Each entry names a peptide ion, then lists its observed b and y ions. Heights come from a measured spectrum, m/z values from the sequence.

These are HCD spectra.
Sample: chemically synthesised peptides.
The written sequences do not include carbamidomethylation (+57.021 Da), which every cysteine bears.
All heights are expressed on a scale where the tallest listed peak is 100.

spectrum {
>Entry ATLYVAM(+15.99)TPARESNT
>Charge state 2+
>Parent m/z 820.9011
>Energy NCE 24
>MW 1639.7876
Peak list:
173.092: 4 = b2
234.108: 8 = y2
286.176: 21 = b3
321.140: 5 = y3
449.239: 38 = b4
450.183: 3 = y4
547.251: 2 = y10^2
548.308: 23 = b5
596.785: 4 = y11^2
606.284: 10 = y5
619.345: 11 = b6
660.834: 5 = b12^2
677.321: 3 = y6
678.317: 18 = y12^2
704.350: 4 = b13^2
734.859: 8 = y13^2
761.372: 8 = b14^2
766.380: 10 = b7
774.374: 67 = y7
867.428: 13 = b8
875.422: 39 = y8
1022.457: 42 = y9
1035.518: 2 = b10
1093.494: 100 = y10
1191.619: 7 = b11
1192.563: 47 = y11
1320.662: 5 = b12
1355.626: 15 = y12
1407.694: 9 = b13
1468.710: 3 = y13
}

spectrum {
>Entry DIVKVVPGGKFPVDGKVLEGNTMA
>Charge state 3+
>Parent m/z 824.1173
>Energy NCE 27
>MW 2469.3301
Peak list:
221.095: 30 = y2
229.118: 53 = b2
322.143: 7 = y3
328.187: 19 = b3
456.282: 7 = b4
555.350: 66 = b5
570.842: 100 = b11^2
619.369: 11 = b12^2
654.419: 91 = b6
665.837: 16 = y13^2
668.903: 13 = b13^2
726.417: 18 = b14^2
865.514: 13 = b9
868.509: 10 = b17^2
908.967: 68 = y18^2
925.051: 12 = b18^2
958.501: 29 = y19^2
989.572: 12 = b19^2
993.609: 22 = b10
1008.035: 17 = y20^2
1019.519: 21 = y10
1072.083: 15 = y21^2
1125.628: 11 = b22^2
1140.678: 12 = b11
1330.667: 31 = y13
}

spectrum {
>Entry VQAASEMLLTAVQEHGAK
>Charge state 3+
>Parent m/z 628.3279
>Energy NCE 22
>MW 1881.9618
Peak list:
147.113: 1 = y1
228.134: 20 = b2
275.171: 1 = y3
299.171: 5 = b3
370.208: 1 = b4
420.222: 1 = y8^2
470.746: 1 = y9^2
527.288: 2 = y10^2
583.830: 1 = y11^2
649.350: 1 = y12^2
669.331: 2 = y6
713.872: 3 = y13^2
717.324: 1 = b7
757.388: 12 = y14^2
768.400: 2 = y7
792.906: 18 = y15^2
828.425: 100 = y16^2
830.408: 2 = b8
839.437: 3 = y8
892.454: 8 = y17^2
940.485: 6 = y9
1053.569: 3 = y10
1166.653: 1 = y11
}

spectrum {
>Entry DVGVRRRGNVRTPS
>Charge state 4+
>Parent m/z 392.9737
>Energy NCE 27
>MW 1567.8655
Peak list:
106.050: 1 = y1
203.103: 10 = y2
215.103: 5 = b2
304.150: 1 = y3
337.525: 2 = b9^3
348.200: 2 = y9^3
400.234: 1 = y10^3
422.581: 5 = b11^3
433.257: 2 = y11^3
443.746: 2 = y8^2
452.264: 100 = y12^3
456.264: 3 = b12^3
485.287: 10 = y13^3
488.615: 3 = b13^3
730.384: 1 = y7
}

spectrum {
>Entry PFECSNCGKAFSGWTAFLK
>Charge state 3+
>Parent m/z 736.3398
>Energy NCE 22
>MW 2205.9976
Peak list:
147.113: 13 = y1
245.128: 41 = b2
260.197: 11 = y2
374.171: 26 = b3
534.202: 9 = b4
576.234: 28 = b10^2
579.350: 6 = y5
628.345: 4 = y11^2
649.768: 22 = b11^2
656.856: 5 = y12^2
693.284: 7 = b12^2
765.429: 5 = y6
822.451: 17 = y7
837.409: 17 = y15^2
865.359: 4 = b15^2
900.877: 9 = b16^2
909.483: 26 = y8
917.424: 43 = y16^2
981.945: 100 = y17^2
1030.953: 7 = b18^2
1055.480: 58 = y18^2
1080.424: 4 = b9
1127.588: 13 = y10
}

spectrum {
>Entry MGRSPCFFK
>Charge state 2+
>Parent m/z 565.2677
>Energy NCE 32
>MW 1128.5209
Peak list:
147.113: 100 = y1
189.069: 3 = b2
294.181: 69 = y2
345.147: 24 = b6^2
418.681: 18 = b7^2
432.202: 12 = b4
441.250: 14 = y3
499.747: 6 = y8^2
601.280: 5 = y4
689.286: 47 = b6
698.333: 9 = y5
785.365: 9 = y6
836.354: 73 = b7
983.423: 37 = b8
998.488: 5 = y8
}

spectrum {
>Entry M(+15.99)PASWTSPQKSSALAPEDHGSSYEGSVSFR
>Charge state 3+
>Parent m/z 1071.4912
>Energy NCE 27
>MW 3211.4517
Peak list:
175.119: 15 = y1
245.095: 24 = b2
316.133: 29 = b3
403.165: 27 = b4
652.341: 16 = y6
656.799: 18 = y12^2
690.292: 13 = b6
714.313: 13 = y13^2
777.324: 20 = b7
827.361: 100 = y15^2
862.879: 37 = y16^2
919.421: 18 = y17^2
1019.470: 16 = b19^2
1031.479: 23 = y9
1175.533: 44 = y11
1218.575: 31 = y23^2
1262.091: 18 = y24^2
1312.592: 39 = y12
1312.615: 39 = y25^2
1653.714: 33 = y15
}